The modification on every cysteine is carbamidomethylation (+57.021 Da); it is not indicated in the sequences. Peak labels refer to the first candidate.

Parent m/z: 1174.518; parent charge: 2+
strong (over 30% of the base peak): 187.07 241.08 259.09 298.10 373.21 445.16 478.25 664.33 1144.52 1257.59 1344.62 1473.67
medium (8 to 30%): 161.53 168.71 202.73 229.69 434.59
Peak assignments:
187.07 int. EG
241.08 b2-H2O
259.09 b2
445.16 b4
478.25 y4
664.33 y5
1144.52 y9
1257.59 y10
1344.62 y11
1473.67 y12
Possible sequences: {"EEEGESTLESLSETYWETTK": "very likely"}
Modifications: none | Formula: C100H150N22O43 | Calculated mass: 2347.0227 Da | Share of listed intensity explained: 76% | Cleavages seen: 8 of 19 | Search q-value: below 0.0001 | Protein match: Tripeptidyl-peptidase 2 (Tpp2, Q64560) | Order taken from the database: E3-G4, E5-L8, S12-Y15, E17-K20

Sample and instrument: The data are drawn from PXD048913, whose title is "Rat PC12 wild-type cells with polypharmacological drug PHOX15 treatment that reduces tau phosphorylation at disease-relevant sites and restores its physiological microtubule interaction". Species sampled: Rattus norvegicus. enzyme=trypsin. The peptides were measured on Q Exactive.